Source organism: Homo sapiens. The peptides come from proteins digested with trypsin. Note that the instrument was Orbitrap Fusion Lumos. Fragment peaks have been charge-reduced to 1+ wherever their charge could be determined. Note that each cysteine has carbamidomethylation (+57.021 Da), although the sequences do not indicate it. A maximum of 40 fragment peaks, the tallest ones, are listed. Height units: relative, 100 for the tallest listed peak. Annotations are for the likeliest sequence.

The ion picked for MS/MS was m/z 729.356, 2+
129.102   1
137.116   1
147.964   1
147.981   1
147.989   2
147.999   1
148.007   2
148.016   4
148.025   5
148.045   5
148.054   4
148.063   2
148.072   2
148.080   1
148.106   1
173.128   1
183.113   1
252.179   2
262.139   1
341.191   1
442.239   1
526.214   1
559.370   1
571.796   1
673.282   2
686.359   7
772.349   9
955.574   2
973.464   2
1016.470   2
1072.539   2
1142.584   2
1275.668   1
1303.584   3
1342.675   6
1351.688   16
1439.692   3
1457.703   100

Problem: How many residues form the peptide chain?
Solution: Peptide length = 12 residues.

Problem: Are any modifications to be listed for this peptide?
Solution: Reportable modification: yes; a heavy SILAC label on R2 and a heavy SILAC label on K12.

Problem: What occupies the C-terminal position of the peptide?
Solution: K, lysine.

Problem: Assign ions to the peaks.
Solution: 341.191 [y3 +GEK[+8.0142]]; 442.239 [y4 +T]; 686.359 [y6 +PF]; 1342.675 [y11]; 526.214 [b4]; 673.282 [b5 +F]; 772.349 [b6 +V]; 1016.470 [b8 +PF]; 1303.584 [b11 +TGE]; 137.116 [y1-H2O]; 1457.703 [prec]

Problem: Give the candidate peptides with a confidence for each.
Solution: DR[+10.0083]EDFVPFTGEK[+8.0142]
Estimated confidence: 0.99

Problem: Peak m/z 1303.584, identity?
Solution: It is b11 at m/z 1303.584: the first 11 residues (DREDFVPFTGE), charge 1+.

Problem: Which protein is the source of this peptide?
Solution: Tropomodulin-2 (TMOD2, Q9NZR1), residues 82 to 93.

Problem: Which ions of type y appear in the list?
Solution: y3, y4, y6 and y11.